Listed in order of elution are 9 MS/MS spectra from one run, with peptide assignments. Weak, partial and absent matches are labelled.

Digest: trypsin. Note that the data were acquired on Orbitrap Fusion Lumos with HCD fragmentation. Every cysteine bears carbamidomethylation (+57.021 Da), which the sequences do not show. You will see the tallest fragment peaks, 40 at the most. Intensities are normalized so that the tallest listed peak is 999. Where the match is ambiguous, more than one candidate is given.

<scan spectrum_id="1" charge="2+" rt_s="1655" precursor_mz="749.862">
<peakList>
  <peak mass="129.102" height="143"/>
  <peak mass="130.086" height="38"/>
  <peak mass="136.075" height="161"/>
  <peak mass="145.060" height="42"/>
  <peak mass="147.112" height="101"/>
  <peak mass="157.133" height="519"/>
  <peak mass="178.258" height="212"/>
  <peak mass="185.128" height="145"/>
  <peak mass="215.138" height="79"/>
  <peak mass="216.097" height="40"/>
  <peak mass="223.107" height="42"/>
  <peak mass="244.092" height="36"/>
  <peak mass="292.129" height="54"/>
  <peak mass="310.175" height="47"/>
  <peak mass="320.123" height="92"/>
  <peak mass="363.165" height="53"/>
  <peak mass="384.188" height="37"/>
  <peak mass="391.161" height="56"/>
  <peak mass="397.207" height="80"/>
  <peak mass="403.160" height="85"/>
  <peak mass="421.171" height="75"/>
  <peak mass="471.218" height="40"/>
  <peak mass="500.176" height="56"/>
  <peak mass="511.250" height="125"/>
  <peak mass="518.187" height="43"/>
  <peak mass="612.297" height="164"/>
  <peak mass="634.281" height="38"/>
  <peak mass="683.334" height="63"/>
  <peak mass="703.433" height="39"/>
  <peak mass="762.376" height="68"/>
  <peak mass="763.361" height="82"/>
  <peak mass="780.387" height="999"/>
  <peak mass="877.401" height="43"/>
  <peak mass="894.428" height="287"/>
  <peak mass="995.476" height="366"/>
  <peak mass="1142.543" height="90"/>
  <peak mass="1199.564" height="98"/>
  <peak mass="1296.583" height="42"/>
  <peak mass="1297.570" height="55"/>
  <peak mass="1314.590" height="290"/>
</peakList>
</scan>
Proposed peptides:
  ALN[Deamidated]GFTNPATNSYK: firm, 99%
Mods: deamidation on N3
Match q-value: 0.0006
Neutral mass: 1497.709 Da
Matched peaks:
780.387 y7
157.133 a2
995.476 y9
1314.590 y12
894.428 y8
612.297 y5
136.075 imm. Y
185.128 b2
129.102 y1-H2O
511.250 y4
147.112 y1
1199.564 y11
320.123 int(N[Deamidated]GF)
1142.543 y10
763.361 y7-NH3
397.207 y3
421.171 int(N[Deamidated]GFT)
762.376 y7-H2O
683.334 y6
1297.570 y12-NH3
363.165 int(FTN)
310.175 y2
877.401 y8-NH3
1296.583 y12-H2O
216.097 int(TN)
471.218 int(PATNS)
634.281 int(PATNSY)
130.086 y1-NH3
384.188 int(TNPA)

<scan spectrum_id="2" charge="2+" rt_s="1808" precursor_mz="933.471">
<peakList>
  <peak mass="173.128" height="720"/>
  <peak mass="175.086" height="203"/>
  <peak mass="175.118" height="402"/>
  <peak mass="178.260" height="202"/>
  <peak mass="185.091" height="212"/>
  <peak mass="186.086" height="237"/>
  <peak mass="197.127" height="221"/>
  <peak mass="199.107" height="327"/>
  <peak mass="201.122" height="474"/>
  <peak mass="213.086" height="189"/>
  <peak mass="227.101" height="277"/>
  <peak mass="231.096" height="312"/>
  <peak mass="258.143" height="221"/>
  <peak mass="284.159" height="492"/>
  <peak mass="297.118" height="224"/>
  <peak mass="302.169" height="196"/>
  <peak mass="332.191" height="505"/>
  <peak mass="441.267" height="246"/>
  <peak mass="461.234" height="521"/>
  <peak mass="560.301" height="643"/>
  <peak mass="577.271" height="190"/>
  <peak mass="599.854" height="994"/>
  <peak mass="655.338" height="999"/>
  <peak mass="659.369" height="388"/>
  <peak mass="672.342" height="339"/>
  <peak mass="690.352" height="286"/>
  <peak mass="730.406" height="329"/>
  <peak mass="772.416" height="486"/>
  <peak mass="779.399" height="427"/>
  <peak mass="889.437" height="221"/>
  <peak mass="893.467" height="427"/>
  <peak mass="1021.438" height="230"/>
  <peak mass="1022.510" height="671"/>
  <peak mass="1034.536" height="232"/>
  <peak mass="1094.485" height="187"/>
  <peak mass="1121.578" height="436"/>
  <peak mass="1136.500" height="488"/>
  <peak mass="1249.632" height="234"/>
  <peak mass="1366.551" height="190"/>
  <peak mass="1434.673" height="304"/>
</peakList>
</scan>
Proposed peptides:
  SLTEGQQVEYAVVEGQK selected as M+1: firm, 99%
Mods: none
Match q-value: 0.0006
Neutral mass: 1864.927 Da (M+1 peak)
Matched peaks:
173.128 a2
1022.510 y9
560.301 y5
461.234 y4
332.191 y3
284.159 b3-H2O
201.122 b2
1121.578 y10
893.467 y8
659.369 y6
730.406 y7
231.096 int(TE)
186.086 int(GQ)
1249.632 y11
258.143 y2-NH3
302.169 b3
213.086 int(TE-H2O)

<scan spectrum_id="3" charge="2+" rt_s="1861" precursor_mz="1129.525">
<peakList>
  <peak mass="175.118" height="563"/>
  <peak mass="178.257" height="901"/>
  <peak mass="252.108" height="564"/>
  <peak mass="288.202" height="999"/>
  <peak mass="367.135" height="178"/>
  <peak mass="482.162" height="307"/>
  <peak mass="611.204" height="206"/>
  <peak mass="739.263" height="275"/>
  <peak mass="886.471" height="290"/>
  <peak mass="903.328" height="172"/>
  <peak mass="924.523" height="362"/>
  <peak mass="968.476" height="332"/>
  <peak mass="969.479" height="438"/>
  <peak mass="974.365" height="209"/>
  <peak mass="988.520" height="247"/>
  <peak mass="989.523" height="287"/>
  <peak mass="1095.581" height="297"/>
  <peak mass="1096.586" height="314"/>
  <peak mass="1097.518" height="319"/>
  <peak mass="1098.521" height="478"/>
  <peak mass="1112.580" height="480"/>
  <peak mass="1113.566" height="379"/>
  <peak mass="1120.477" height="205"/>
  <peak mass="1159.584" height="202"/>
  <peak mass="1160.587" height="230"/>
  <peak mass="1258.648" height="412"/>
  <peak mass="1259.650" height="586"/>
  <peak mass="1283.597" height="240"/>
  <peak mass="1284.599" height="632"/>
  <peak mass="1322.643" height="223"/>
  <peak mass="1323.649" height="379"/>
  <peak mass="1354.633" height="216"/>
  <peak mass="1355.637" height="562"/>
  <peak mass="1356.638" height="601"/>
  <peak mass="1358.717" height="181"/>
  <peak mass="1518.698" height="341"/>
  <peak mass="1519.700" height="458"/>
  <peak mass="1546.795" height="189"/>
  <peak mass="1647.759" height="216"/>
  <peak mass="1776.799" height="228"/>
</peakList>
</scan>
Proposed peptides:
  SSSAEDASTVYGNPAGM[Oxidation]SLLQR selected as M+1: tentative, 60%
  none of these: tentative, 40%
Neutral mass: 2257.035 Da (M+1 peak)
Matched peaks:
1259.650 y12-CH4SO M+1
175.118 y1
1258.648 y12-CH4SO
1323.649 y12 M+1
924.523 y9-CH4SO
989.523 y9 M+1
988.520 y9
1160.587 y11 M+1
1322.643 y12
1159.584 y11

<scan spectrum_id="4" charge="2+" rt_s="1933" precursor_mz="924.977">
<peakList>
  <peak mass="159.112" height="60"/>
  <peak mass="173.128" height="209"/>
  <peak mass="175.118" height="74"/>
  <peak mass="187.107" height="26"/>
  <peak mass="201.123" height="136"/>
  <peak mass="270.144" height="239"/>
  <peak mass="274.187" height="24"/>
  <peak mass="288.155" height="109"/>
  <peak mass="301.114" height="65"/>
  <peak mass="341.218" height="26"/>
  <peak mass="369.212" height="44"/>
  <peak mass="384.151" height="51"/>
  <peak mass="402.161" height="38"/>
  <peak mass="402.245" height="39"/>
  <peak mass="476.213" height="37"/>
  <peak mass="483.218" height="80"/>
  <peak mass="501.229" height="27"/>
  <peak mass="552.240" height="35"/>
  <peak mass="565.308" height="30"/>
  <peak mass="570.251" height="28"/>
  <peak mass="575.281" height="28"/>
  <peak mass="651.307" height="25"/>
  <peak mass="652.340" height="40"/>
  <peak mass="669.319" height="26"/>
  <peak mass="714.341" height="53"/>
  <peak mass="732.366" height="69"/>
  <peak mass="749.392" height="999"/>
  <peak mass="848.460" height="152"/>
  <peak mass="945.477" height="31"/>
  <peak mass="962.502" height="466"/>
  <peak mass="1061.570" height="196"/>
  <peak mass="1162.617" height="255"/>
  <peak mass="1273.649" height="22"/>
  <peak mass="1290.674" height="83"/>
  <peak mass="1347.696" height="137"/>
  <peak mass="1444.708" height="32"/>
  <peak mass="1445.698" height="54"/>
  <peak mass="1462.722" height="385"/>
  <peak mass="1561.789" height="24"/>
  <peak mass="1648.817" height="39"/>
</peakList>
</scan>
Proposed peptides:
  SISVN[Deamidated]GQTVNVPSYQVR: firm, 99%
Mods: deamidation on N5
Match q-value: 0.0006
Neutral mass: 1847.939 Da
Matched peaks:
749.392 y6
962.502 y8
1462.722 y13
1162.617 y10
270.144 b3-H2O
173.128 a2
1061.570 y9
848.460 y7
1347.696 y12
201.123 b2
288.155 b3
1290.674 y11
175.118 y1
732.366 y6-NH3
301.114 int(N[Deamidated]GQ)
159.112 int(SV-CO)
1445.698 y13-NH3
369.212 b4-H2O
652.340 y5
402.245 y3
1648.817 y15
402.161 int(N[Deamidated]GQT)
476.213 int(PSYQ)
1444.708 y13-H2O
945.477 y8-NH3
565.308 y4
575.281 int(PSYQV)
187.107 int(SV)
669.319 b7-H2O
1561.789 y14
274.187 y2
1273.649 y11-NH3

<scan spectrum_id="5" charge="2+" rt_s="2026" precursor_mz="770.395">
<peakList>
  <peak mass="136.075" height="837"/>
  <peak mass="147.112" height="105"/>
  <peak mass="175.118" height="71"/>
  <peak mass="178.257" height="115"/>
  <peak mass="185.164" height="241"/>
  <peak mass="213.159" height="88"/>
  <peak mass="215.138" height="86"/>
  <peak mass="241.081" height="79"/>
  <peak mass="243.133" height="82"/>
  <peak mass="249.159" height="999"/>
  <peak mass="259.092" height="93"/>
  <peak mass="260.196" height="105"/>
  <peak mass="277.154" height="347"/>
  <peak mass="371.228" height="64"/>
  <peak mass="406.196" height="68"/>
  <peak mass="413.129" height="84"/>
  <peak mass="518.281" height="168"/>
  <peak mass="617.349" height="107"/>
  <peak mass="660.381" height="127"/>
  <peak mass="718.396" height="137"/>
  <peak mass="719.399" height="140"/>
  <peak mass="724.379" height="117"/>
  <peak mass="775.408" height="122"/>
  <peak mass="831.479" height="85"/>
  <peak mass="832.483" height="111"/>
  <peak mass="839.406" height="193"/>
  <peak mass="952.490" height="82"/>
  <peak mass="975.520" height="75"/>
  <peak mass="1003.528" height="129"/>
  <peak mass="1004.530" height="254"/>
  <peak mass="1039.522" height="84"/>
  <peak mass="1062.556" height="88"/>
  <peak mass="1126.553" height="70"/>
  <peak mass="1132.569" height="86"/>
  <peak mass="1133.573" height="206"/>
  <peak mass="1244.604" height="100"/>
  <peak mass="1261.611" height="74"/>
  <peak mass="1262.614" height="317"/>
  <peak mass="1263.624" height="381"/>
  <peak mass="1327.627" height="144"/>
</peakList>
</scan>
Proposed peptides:
  YLEEGDLTVEEIK selected as M+2: good, 90%
Mods: none
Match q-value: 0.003
Neutral mass: 1538.775 Da (M+2 peak)
Matched peaks:
249.159 a2
136.075 imm. Y
1263.624 y11 M+2
277.154 b2
1262.614 y11 M+1
1004.530 y9 M+1
1133.573 y10 M+1
518.281 y4
719.399 y6 M+1
718.396 y6
1003.528 y9
832.483 y7 M+1
617.349 y5
147.112 y1
260.196 y2
259.092 int(EE)
215.138 int(LT)
1132.569 y10
831.479 y7
243.133 int(LE)
241.081 int(EE-H2O)
1261.611 y11
406.196 b3
371.228 y3-H2O

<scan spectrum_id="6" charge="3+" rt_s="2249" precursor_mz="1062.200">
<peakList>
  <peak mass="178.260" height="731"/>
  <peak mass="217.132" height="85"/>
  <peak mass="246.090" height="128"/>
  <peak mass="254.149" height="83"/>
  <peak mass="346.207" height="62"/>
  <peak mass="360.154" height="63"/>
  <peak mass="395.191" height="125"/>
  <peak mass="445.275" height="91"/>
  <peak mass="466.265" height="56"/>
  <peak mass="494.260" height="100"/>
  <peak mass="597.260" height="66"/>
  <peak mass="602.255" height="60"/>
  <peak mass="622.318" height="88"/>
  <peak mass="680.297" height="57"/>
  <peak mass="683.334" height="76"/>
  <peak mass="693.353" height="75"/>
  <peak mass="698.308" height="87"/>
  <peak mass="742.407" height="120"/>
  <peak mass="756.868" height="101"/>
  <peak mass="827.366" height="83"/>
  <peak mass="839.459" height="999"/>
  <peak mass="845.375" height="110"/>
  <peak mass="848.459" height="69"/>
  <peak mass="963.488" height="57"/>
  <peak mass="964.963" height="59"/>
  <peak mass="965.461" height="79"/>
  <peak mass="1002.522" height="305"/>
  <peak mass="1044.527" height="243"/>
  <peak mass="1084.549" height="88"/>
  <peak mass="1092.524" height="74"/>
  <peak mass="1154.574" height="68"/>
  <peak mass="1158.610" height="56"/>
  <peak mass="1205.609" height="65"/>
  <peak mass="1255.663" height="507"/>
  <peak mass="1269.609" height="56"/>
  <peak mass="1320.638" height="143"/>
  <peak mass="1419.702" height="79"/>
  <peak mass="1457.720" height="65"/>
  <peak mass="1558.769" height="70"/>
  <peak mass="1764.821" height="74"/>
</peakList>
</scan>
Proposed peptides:
  FPN[Deamidated]GNAAATPLVDKDITSDPGVYPPAEVQAK selected as M+1: good, 85%
  none of these: speculative, 15%
Mods: deamidation on N3
Neutral mass: 3183.578 Da (M+1 peak)
Matched peaks:
839.459 y8
1255.663 y12
1002.522 y9
395.191 int(PPAE)
742.407 y7
845.375 b9
756.868 b15^2
494.260 int(PPAEV)
445.275 y4
622.318 int(PPAEVQ)
217.132 a2
827.366 b9-H2O
254.149 int(PGV)
1419.702 b28^2
965.461 b19^2 M+1
1558.769 y15
1154.574 b12
1457.720 y14
360.154 b3
346.207 y3
602.255 b6
964.963 b19^2
1269.609 b13
1158.610 y11

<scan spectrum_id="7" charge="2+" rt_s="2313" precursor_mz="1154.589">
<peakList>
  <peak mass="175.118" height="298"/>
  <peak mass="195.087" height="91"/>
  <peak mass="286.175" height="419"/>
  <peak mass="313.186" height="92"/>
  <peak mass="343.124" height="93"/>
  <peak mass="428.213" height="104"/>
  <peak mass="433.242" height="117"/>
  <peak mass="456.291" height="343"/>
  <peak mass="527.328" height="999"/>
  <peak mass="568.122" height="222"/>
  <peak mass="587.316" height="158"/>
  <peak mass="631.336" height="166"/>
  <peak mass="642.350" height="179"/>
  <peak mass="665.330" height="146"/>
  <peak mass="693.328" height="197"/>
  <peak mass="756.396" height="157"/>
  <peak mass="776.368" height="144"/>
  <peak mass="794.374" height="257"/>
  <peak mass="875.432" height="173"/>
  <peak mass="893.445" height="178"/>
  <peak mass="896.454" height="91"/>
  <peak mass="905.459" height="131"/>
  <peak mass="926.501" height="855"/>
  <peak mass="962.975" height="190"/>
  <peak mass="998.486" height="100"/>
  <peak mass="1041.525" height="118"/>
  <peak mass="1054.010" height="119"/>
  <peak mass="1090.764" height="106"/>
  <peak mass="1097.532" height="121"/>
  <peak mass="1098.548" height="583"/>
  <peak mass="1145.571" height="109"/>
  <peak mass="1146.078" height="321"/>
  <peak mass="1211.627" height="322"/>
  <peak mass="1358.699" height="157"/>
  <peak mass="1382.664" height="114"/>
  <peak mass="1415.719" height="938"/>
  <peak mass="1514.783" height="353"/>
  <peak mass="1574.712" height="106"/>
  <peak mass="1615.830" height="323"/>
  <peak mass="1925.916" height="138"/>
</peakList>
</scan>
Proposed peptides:
  ALQAN[Deamidated]GHTVGFLGDGINDAPALR: firm, 99%
Mods: deamidation on N5
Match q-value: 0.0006
Neutral mass: 2307.163 Da
Matched peaks:
527.328 y5
1415.719 y14
926.501 y9
1098.548 y11
1514.783 y15
456.291 y4
1615.830 y16
1211.627 y12
1146.078 p-NH3^2
175.118 y1
794.374 b8
693.328 b7
962.975 y19^2
642.350 y6
893.445 b9
875.432 b9-H2O
1358.699 y13
756.396 y7
665.330 a7
776.368 b8-H2O
905.459 y18^2
1097.532 b11
1054.010 y21-NH3^2
1041.525 y10
1382.664 b14
1145.571 p-H2O^2
428.213 int(LQAN[Deamidated])
998.486 y20^2
313.186 b3
896.454 y18-H2O^2
195.087 int(GH)

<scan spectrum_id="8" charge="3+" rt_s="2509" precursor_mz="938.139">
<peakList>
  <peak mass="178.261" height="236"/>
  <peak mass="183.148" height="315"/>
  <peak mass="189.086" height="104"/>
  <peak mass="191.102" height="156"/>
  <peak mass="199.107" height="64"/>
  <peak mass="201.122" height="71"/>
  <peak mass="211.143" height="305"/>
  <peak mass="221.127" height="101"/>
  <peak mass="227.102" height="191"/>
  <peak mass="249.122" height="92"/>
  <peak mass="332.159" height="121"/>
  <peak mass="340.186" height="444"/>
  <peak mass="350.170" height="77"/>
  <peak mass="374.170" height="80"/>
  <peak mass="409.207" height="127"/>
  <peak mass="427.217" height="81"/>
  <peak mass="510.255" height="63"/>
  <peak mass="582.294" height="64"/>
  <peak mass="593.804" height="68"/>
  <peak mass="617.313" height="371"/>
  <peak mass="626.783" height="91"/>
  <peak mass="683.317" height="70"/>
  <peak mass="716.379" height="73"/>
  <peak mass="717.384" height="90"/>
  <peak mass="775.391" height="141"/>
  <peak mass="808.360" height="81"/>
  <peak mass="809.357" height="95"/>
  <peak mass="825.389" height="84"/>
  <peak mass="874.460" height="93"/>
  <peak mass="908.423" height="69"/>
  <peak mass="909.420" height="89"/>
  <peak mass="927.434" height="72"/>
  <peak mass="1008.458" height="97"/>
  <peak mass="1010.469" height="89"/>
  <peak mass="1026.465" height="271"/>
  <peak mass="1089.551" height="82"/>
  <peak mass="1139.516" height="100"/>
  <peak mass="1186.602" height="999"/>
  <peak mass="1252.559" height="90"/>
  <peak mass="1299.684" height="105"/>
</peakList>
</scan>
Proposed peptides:
  DIAM[Oxidation]HVAASNPEFLLPSQVSAEAIER selected as M+1: good, 90%
Mods: oxidation on M4
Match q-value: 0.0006
Neutral mass: 2811.395 Da (M+1 peak)
Matched peaks:
1186.602 y11
1026.465 b10
775.391 y7
1299.684 y12
1008.458 b10-H2O
874.460 y8
626.783 b12^2
1252.559 b12
825.389 b8
1089.551 y10
374.170 int(PEF)
201.122 a2
683.317 b6
593.804 y11^2

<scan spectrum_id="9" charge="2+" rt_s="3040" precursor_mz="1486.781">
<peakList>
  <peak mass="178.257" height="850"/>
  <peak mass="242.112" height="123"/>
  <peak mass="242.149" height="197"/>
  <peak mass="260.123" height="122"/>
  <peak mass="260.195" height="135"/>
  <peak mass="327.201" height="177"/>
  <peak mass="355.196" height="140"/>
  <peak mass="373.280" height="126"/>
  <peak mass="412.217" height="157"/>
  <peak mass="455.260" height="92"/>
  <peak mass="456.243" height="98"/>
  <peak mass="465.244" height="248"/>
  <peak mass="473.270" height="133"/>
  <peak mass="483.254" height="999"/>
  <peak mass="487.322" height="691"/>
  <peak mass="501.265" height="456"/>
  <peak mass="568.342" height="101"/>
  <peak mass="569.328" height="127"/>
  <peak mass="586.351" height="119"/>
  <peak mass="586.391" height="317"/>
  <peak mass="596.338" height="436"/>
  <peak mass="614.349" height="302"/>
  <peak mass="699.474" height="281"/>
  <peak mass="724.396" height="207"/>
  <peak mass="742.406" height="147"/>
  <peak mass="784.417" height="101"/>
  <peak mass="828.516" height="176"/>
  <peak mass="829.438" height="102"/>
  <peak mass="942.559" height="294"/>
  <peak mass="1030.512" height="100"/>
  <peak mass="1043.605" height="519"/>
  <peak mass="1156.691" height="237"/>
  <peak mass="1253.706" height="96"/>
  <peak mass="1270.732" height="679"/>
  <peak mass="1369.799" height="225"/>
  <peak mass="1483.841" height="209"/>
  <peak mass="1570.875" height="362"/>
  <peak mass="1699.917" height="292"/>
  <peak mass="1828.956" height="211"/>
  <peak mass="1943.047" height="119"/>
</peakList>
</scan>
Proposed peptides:
  TGTLGAIQSNSLEESNVNLTNELVNLIK selected as M+1: firm, 98%
Mods: none
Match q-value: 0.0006
Neutral mass: 2971.547 Da (M+1 peak)
Matched peaks:
483.254 b6-H2O
487.322 y4
1270.732 y11
1043.605 y9
501.265 b6
596.338 b7-H2O
1570.875 y14
586.391 y5
614.349 b7
942.559 y8
1699.917 y15
699.474 y6
1156.691 y10
1369.799 y12
1828.956 y16
1483.841 y13
724.396 b8-H2O
242.149 int(IQ)
327.201 int(VNL)
828.516 y7
412.217 b5-H2O
742.406 b8
355.196 b4-H2O
260.195 y2
473.270 a6
373.280 y3
242.112 b3-H2O
260.123 b3
586.351 a7
829.438 b9
1030.512 b11
456.243 int(NELV)
1253.706 y11-NH3